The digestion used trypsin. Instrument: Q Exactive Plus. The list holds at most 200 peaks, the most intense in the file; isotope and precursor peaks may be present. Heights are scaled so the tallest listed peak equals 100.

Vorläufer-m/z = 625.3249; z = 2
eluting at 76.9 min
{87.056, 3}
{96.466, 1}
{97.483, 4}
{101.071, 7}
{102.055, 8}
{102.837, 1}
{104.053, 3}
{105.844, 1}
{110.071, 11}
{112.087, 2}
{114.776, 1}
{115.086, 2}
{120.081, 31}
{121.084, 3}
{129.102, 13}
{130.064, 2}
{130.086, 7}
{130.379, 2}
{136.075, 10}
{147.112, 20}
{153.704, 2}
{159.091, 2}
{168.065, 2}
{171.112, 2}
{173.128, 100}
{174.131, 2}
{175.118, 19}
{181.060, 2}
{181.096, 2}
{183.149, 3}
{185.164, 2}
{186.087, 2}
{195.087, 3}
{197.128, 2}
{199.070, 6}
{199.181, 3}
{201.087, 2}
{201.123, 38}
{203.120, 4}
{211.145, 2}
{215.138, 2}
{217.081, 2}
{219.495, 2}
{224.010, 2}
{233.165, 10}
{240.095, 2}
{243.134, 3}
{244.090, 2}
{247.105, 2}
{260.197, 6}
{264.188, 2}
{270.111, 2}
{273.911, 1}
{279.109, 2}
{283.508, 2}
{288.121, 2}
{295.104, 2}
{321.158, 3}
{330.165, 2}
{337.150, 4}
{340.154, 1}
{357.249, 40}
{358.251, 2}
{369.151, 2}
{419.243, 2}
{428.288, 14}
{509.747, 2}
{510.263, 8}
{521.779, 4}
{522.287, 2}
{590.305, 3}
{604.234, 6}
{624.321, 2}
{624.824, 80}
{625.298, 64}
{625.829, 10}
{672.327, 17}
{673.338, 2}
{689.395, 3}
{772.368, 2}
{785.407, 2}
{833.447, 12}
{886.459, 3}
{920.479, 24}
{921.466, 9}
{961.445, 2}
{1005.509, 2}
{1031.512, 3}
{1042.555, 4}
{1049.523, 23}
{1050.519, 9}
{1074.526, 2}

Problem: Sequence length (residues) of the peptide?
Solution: Its length is 12 residues.

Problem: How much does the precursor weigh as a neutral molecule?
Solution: In daltons, 1248.635, from (m/z − 1.00728) × 2.

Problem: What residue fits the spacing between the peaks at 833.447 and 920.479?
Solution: Difference 87.032, in line with serine (S) (residue mass 87.032).

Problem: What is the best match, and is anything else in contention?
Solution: SLESGSNFAPLK, 99%

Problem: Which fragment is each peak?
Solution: 173.128 = a2, 357.249 = y3, 201.123 = b2, 120.081 = imm F, 920.479 = y9, 1049.523 = y10, 147.112 = y1, 428.288 = y4, 129.102 = y1-H2O, 833.447 = y8, 1050.519 = y10+i, 102.055 = imm E, 130.086 = y1-NH3, 260.197 = y2, 199.070 = internal ES-H2O, 87.056 = imm N, 1031.512 = y10-H2O, 183.149 = internal PL-CO, 121.084 = imm F+i, 689.395 = y6, 243.134 = internal LE, 174.131 = a2+i, 358.251 = y3+i, 215.138 = internal LE-CO, 330.165 = b3, 211.145 = internal PL, 217.081 = internal ES